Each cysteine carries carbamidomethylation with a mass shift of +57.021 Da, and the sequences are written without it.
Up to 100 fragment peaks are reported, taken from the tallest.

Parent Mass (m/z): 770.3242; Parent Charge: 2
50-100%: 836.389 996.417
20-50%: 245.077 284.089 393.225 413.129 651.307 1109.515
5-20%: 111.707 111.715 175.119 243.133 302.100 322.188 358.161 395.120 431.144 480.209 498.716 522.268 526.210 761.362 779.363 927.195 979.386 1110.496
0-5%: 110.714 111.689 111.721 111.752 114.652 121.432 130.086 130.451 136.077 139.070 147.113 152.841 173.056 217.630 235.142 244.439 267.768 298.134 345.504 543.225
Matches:
1) EGDELCGQEEAFR, 99%
Mods: only the fixed ones
Formula: C62H94N18O26S
Precursor mass error: +2.0 ppm
Intensity explained: 80%
Protein match: Nitric oxide synthase 1 (Nos1, Q9Z0J4)
Position in protein: 916-928
Taxon: Mus musculus
Fragment assignments: 173.056 -> int GD; 175.119 -> y1; 243.133 -> int EL; 245.077 -> int DE; 284.089 -> b3-H2O; 302.100 -> b3; 322.188 -> y2; 358.161 -> int DEL; 393.225 -> y3; 413.129 -> b4-H2O; 431.144 -> b4; 498.716 -> y8(2+); 522.268 -> y4; 526.210 -> b5-H2O; 651.307 -> y5; 761.362 -> y6-H2O; 779.363 -> y6; 836.389 -> y7; 979.386 -> y8-NH3; 996.417 -> y8; 1109.515 -> y9

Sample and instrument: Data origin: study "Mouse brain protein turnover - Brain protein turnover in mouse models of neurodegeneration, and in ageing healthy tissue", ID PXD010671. Biological source: Mus musculus. Experimental condition: medium: heavy lysine (13C6-lysine) diet. Digestion of the proteins employed trypsin. MS2 spectra: HCD, acquired on Q Exactive.